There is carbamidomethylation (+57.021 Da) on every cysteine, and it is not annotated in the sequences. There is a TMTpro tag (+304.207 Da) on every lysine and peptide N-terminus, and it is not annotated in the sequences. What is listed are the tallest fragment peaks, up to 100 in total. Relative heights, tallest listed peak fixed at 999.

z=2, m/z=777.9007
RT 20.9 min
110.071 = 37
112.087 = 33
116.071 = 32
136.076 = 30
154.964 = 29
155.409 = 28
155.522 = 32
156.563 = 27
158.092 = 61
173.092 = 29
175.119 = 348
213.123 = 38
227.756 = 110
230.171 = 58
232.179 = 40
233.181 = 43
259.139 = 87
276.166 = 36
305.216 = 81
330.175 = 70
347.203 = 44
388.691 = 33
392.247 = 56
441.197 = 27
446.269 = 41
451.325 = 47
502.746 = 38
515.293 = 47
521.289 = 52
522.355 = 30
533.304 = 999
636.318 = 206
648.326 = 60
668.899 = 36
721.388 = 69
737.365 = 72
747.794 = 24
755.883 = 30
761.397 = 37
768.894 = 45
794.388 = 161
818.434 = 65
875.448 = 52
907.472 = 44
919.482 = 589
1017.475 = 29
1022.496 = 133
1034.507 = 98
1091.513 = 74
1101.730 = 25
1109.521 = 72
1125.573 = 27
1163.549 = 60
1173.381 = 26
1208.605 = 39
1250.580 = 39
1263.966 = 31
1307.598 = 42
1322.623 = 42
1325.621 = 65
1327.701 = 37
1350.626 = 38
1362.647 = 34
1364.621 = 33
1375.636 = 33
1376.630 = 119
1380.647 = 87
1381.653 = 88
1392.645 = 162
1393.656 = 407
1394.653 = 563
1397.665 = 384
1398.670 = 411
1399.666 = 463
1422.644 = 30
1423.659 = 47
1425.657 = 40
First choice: SEDTGLDSVATR [secure, 99%]
Mods: only the fixed ones; Precursor mass error: +0.7 ppm; Explained intensity: 47%; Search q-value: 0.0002; From protein: Ubiquitin carboxyl-terminal hydrolase 19 (USP19, O94966); Position in protein: 434-445; Species: Homo sapiens; Precursor neutral mass: 1553.787 Da; Order taken from the database: none
Explained peaks:
533.304  y5
919.482  y9
175.119  y1
636.318  b3
794.388  b5
1022.496  b7
1034.507  y10
259.139  y2-NH3
305.216  whole tag
1091.513  b8-H2O
737.365  b4
1109.521  b8
330.175  y3-NH3
818.434  y8
158.092  y1-NH3
1163.549  y11
648.326  y6
392.247  b1
521.289  b2
515.293  y5-H2O
768.894  prec-H2O^2
347.203  y3
907.472  b6
446.269  y4
1208.605  b9
276.166  y2
1362.647  b11-H2O
112.087  immonium R-NH3
1017.475  y10-NH3
173.092  int AT

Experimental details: Sample from Homo sapiens. The protease used was trypsin. Fragmentation was carried out by HCD.